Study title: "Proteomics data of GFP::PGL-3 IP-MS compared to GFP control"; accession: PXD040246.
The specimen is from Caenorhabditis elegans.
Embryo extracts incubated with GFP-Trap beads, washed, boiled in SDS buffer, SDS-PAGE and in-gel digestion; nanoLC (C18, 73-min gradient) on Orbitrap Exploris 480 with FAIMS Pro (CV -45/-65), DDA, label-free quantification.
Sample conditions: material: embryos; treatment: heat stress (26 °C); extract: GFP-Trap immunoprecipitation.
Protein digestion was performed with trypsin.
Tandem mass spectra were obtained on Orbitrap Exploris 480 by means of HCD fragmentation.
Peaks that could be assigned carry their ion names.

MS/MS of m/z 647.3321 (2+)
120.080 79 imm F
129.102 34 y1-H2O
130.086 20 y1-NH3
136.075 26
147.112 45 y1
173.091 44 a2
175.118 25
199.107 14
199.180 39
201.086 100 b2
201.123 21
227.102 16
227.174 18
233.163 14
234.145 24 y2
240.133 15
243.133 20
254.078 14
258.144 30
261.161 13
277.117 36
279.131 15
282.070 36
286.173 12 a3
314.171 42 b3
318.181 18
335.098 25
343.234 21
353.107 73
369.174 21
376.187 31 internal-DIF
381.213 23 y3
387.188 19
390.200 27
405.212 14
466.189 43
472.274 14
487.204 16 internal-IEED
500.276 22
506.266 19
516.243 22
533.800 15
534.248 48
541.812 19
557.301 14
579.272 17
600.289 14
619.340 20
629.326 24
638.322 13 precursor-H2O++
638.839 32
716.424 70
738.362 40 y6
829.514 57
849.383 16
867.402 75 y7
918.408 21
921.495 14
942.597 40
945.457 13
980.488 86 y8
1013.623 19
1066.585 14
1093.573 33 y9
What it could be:
  AEIIEEDIFSK (prob. 99%)
Molecular formula: C58H92N12O21
Explained intensity: 38%
Cleavages seen: 7 of 10
Protein match: BRCA1-associated RING domain protein 1 (brd-1, Q21209)
Order taken from the database: A1-E2, E6-I8